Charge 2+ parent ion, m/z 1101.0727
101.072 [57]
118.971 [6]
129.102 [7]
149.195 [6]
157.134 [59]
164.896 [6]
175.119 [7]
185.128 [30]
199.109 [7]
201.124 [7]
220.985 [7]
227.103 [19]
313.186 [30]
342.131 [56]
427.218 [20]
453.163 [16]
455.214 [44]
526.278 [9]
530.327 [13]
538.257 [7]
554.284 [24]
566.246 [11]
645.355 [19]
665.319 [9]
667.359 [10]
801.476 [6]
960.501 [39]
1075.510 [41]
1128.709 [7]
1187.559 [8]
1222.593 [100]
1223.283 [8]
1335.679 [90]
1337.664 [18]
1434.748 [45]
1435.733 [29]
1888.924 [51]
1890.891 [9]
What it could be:
#1 AIQPEDIVIFDSLDDEILR (prob. 99%)
Modified residues: none | Chemical formula: C98H157N23O34 | Precursor error: +2.1 ppm | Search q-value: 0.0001 | From protein: SPbeta prophage-derived uncharacterized N-acetyltransferase YokL (yokL, O31995) | Neutral mass: 2200.131 Da
Marked peaks:
175.119,y(1)
530.327,y(4)
645.355,y(5)
960.501,y(8)
1075.510,y(9)
538.257,y(9)^2
1222.593,y(10)
1335.679,y(11)
1434.748,y(12)
1888.924,y(16)
185.128,b(2)
313.186,b(3)
157.134,a(2)
199.109,int PE-CO
201.124,int SL
227.103,int PE
342.131,int PED
455.214,int PEDI
554.284,int PEDIV
101.072,immonium Q

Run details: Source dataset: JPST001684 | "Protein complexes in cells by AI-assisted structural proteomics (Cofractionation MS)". Sample: Bacillus subtilis subsp. subtilis str. 168. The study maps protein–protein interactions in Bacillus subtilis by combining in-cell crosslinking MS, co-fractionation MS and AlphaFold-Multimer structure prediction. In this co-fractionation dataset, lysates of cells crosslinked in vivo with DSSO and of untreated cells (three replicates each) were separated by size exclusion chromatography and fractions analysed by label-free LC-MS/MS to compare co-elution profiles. Conditions of this sample: strain: 168. Proteins were cut into peptides with trypsin. Spectrometer: Q Exactive.